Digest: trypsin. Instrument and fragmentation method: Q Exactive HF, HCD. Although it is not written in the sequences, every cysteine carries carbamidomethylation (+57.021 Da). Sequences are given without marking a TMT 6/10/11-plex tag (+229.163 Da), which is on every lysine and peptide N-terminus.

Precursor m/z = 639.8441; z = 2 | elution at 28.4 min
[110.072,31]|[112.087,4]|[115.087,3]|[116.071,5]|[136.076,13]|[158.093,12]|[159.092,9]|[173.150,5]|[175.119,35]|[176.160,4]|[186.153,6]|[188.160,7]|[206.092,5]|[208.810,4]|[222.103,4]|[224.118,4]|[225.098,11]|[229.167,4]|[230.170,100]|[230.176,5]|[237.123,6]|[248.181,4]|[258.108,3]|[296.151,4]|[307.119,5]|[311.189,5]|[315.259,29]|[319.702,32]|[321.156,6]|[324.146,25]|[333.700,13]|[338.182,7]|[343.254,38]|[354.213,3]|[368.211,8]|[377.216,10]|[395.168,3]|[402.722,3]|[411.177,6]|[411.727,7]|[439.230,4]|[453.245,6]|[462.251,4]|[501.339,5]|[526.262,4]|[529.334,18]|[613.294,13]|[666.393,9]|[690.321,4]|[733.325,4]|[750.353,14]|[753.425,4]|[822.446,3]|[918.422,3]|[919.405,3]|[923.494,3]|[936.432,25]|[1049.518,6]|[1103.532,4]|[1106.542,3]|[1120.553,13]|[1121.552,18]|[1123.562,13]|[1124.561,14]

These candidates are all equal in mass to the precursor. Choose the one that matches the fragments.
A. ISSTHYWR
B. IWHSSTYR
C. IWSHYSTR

Answer: B
How many b and y ions does each candidate match? 3 for A, 12 for B and 8 for C.

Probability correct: 0.99
Ions assigned: 230.170 = intact tag, 343.254 = b1, 175.119 = y1, 110.072 = imm H, 315.259 = a1, 324.146 = internal WH, 936.432 = y7, 529.334 = b2, 750.353 = y6, 136.076 = imm Y, 613.294 = y5, 158.093 = y1-NH3, 225.098 = internal HS, 377.216 = b4++, 666.393 = b3, 159.092 = imm W, 368.211 = b4-H2O++, 411.727 = b5-H2O++, 338.182 = y2, 321.156 = y2-NH3, 411.177 = internal WHS, 501.339 = a2, 733.325 = y6-NH3, 296.151 = internal WH-CO, 526.262 = y4, 753.425 = b4, 112.087 = imm R-NH3, 462.251 = b6-H2O++, 439.230 = y3, 918.422 = y7-H2O, 923.494 = b6-H2O, 919.405 = y7-NH3, 822.446 = b5-H2O